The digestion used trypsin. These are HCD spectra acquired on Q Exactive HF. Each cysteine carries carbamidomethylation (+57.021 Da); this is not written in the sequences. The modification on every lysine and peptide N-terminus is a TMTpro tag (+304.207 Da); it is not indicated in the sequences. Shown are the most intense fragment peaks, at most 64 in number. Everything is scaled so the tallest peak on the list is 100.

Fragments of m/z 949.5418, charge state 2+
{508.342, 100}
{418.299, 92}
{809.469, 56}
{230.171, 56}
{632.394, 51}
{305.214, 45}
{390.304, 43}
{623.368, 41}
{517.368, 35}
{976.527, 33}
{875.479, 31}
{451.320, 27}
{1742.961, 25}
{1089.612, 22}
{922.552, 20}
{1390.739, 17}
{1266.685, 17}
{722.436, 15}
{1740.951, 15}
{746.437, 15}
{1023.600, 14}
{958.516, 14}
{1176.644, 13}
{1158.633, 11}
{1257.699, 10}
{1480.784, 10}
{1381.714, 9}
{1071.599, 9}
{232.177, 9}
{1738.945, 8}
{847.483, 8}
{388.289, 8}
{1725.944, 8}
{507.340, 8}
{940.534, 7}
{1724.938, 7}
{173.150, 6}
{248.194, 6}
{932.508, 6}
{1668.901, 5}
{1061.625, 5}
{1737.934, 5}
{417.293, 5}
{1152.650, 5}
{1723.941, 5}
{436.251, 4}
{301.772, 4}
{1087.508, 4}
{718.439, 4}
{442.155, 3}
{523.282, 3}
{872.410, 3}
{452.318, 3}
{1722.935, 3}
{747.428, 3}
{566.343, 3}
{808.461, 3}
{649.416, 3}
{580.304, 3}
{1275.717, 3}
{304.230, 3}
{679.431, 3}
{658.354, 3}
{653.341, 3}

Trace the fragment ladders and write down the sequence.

A precursor at m/z 949.5418 with charge 2+ means a neutral mass of 1897.069 Da.

For the y series, read from the C-terminus and start from water plus a proton (19.018):
y1 451.320: +432.302 = K(+304.21)
y2 508.342: +57.022 = G
y3 623.368: +115.026 = D
y4 722.436: +99.068 = V
y5 809.469: +87.033 = S
y6 922.552: +113.083 = L/I
y7 1023.600: +101.048 = T
y8 1152.650: +129.050 = E
y9 1266.685: +114.035 = N
y10 1381.714: +115.029 = D
y11 1480.784: +99.070 = V
MH+ - last y ion: 417.29 = L/I with the terminal +304.21

b ions in order from the N-terminus, measured from a proton (1.007):
b1 418.299: +417.292 = L/I with the terminal +304.21
b2 517.368: +99.069 = V
b3 632.394: +115.026 = D
b4 746.437: +114.043 = N
b5 875.479: +129.042 = E
b6 976.527: +101.048 = T
b7 1089.612: +113.085 = L/I
b8 1176.644: +87.032 = S
b9 1275.717: +99.073 = V
b10 1390.739: +115.022 = D
What is left from the last b ion to MH+ less water: 489.33 = a gap, perhaps G + K(+304.21)

It matches IVDNETISVDGK, which is 1897.065 Da by calculation. Telling L from I takes more than these masses.

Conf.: 0.99
Fragment annotation:
  305.214 tag ion
  390.304 a1
  418.299 b1
  451.320 y1
  508.342 y2
  517.368 b2
  623.368 y3
  632.394 b3
  718.439 a4
  722.436 y4
  746.437 b4
  809.469 y5
  847.483 a5
  875.479 b5
  922.552 y6
  940.534 prec-H2O++
  958.516 b6-H2O
  976.527 b6
  1023.600 y7
  1071.599 b7-H2O
  1089.612 b7
  1152.650 y8
  1158.633 b8-H2O
  1176.644 b8
  1257.699 b9-H2O
  1266.685 y9
  1275.717 b9
  1381.714 y10
  1390.739 b10
  1480.784 y11